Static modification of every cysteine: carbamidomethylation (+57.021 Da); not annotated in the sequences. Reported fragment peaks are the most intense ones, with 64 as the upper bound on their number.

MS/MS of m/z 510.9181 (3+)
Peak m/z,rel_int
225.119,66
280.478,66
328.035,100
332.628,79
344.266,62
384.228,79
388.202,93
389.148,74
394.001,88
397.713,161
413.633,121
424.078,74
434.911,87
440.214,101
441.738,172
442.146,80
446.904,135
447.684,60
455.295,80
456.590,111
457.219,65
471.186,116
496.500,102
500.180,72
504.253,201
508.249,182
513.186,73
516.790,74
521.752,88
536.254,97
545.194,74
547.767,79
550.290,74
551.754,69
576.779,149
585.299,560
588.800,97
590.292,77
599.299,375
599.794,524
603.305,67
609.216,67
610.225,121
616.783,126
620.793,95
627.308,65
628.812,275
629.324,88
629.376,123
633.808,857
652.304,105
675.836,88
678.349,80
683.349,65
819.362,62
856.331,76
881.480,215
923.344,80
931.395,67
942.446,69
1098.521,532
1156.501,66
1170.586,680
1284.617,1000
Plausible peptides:
* KVVQMAHSCGVSVE, outside chance, 30%
Fragment annotation:
y12(2+)	652.304
b4	455.295
b8	881.480
b10	1098.521
b11(2+)	599.299
b12	1284.617
b11-H2O(2+)	590.292
b12-H2O(2+)	633.808
b13-H2O(2+)	683.349

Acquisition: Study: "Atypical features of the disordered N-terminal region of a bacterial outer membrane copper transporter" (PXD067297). This one is from Caulobacter vibrioides NA1000. The sample: strain: NA1000; medium: PYE. The protease here was trypsin. What were the spectra measured on? timsTOF Pro.